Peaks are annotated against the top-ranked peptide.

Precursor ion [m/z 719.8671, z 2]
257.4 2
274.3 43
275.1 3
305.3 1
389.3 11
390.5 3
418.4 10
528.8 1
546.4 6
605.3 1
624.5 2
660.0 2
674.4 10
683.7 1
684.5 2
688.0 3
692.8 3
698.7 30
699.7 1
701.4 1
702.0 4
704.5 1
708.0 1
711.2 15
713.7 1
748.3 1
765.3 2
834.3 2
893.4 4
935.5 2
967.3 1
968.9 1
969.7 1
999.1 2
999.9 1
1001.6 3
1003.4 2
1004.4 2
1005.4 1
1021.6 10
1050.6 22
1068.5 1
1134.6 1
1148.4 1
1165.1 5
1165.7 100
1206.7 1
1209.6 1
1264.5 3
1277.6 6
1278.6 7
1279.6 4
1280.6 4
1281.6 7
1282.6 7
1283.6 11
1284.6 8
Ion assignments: {"y2 +VR": 274.3, "y3 +D": 389.3, "y7": 893.4, "y8 +Q": 1021.6, "b1 +(+304.21)-I": 418.4, "b2 +Q": 546.4, "b3 +Q": 674.4, "b5 +C(+57.02)T": 935.5, "b6 +D": 1050.6, "b7 +D": 1165.7, "b8 +V": 1264.5, "y2-NH3": 257.4, "y8-NH3": 1004.4, "precursor-H2O(2+)": 711.2, "y8-NH3 iso1": 1005.4}
Sequence: (+304.21)-IQQC(+57.02)TDDVR
Confidence: very strong, 99%
Elemental formula: C52[13C]7H100N16[15N]2O21S | Precursor error: -0.7 ppm | Explained intensity: 63% | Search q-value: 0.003 | Source protein: Coactosin-like protein (COTL1, Q14019) | Stretches of unproven order: C4-T5

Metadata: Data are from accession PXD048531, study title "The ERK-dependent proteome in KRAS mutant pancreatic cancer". Origin (species): Homo sapiens. The study maps ERK-dependent protein and phosphosite changes in KRAS mutant pancreatic cancer cell lines treated with the selective ERK1/2 inhibitor SCH772984 or DMSO for 1 and 24 h. Each cell line forms one TMTpro 16-plex set (quadruplicates per condition and time), fractionated by high-pH reversed phase and analysed for global proteome and Fe-NTA/TiO2-enriched phosphoproteome. The proteins had been digested by trypsin. Instrument: Orbitrap Fusion Lumos; fragmentation: CID. MS2 resolution: low (0.5 m/z tolerance).